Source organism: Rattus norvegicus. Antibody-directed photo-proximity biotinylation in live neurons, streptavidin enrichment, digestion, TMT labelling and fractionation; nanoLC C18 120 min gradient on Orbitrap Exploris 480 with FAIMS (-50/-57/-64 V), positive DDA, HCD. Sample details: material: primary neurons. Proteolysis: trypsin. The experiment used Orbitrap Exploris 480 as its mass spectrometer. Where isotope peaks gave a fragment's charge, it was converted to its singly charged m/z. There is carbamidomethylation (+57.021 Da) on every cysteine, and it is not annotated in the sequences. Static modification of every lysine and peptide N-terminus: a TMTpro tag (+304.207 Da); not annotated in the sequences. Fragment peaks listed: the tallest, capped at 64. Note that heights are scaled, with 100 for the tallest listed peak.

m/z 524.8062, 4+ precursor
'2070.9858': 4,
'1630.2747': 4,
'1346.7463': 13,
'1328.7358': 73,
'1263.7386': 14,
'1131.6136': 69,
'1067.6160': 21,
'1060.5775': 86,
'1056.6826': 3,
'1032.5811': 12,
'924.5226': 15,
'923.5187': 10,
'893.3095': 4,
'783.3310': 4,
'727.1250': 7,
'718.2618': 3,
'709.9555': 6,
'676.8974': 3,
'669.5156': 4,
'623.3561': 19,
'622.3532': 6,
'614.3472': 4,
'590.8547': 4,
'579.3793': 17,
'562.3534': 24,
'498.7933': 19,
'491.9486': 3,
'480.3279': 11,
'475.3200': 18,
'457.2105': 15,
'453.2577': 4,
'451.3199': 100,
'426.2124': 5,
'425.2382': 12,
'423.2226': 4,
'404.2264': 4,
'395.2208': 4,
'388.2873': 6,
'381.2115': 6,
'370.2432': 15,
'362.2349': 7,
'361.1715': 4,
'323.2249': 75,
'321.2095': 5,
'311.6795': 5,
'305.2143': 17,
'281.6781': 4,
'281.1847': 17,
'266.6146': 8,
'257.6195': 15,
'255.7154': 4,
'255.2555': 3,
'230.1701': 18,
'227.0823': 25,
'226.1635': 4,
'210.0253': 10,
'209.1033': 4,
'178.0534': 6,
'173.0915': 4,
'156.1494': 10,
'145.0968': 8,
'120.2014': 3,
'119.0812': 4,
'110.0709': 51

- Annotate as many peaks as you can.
  imm H 110.0709
int. TA-CO 145.0968
int. TA 173.0915
int. HA 209.1033
y1 2+ 226.1635
y2-NH3 2+ 281.6781
whole tag 305.2143
b1 362.2349
y1 451.3199
b2 475.3200
y2-NH3 562.3534
y2 579.3793
b3 622.3532
b6 923.5187
a7 1032.5811
b7 1060.5775
b8-CH4SO 1067.6160
b8 1131.6136

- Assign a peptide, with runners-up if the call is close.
  GLM(ox)TTVHAITATQK (confidence 99%)